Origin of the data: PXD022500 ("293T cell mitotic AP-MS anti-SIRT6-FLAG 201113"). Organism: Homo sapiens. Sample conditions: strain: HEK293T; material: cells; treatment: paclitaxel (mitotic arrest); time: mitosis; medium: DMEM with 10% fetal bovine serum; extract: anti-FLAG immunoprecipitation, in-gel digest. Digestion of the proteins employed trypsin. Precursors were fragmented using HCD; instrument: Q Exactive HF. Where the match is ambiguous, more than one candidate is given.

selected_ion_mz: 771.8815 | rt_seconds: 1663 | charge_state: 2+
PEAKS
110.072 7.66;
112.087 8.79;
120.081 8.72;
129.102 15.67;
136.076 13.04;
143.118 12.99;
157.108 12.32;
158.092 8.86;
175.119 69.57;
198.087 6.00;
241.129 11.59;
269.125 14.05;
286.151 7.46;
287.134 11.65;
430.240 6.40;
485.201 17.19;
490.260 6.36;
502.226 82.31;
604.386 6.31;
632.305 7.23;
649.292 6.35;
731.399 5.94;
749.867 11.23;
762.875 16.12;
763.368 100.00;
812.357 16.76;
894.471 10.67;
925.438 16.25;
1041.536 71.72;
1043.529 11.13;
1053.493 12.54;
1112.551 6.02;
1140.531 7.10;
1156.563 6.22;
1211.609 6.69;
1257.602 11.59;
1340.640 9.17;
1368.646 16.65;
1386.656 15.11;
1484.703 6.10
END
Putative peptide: RETDFYLQSVER (prob. 0.99)
Cleavages seen: 10 of 11; Measured neutral mass: 1541.748 Da
Fragment matches: 175.119: y1 +R, 490.260: y4 +SVE, 731.399: y6 +LQ, 894.471: y7 +Y, 1041.536: y8 +F, 1156.563: y9 +D, 1257.602: y10 +T, 1386.656: y11 +E, 286.151: b2 +RE, 502.226: b4 +TD, 649.292: b5 +F, 812.357: b6 +Y, 925.438: b7 +L, 1053.493: b8 +Q, 1140.531: b9 +S, 1368.646: b11 +VE, 157.108: y1-H2O, 158.092: y1-NH3, 287.134: y2-NH3, 269.125: b2-NH3, 485.201: b4-NH3, 1340.640: a11, 762.875: precursor-H2O(2+), 763.368: precursor-NH3(2+), 112.087: R-NH3 immonium, 120.081: F immonium, 136.076: Y immonium